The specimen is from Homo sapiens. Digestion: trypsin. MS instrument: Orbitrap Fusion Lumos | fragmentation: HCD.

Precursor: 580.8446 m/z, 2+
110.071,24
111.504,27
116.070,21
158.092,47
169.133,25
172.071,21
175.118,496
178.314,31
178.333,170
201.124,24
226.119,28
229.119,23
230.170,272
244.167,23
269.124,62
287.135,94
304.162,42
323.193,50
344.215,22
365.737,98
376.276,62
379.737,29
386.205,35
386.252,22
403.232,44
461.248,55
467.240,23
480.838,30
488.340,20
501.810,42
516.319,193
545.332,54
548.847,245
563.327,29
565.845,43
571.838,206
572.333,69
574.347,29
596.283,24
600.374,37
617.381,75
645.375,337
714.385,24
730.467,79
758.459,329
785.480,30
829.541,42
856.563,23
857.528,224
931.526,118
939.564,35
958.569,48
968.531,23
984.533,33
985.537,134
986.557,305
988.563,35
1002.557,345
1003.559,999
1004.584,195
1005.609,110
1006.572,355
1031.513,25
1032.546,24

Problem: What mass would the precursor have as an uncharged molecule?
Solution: In daltons, 1159.675, from (m/z − 1.00728) × 2.

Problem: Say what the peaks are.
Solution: y1-17 158.092, y1 175.118, whole tag 230.170, y2-17 287.135, y2 304.162, b4^2+ 323.193, b5^2+ 379.737, y3-17 386.205, y3 403.232, a3 488.340, y6^2+ 501.810, y4 516.319, y7^2+ 545.332, precursor-18^2+ 571.838, precursor-17^2+ 572.333, a4 617.381, b4 645.375, a5 730.467, b5 758.459, b6 857.528, b7 986.557

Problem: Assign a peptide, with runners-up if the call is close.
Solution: ASK(+229.16)ELVER (prob. 0.99)

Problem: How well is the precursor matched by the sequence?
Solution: Computed m/z 580.8455, giving -1.5 ppm error.

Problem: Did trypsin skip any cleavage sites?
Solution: The chain stayed uncut after K3, which makes 1.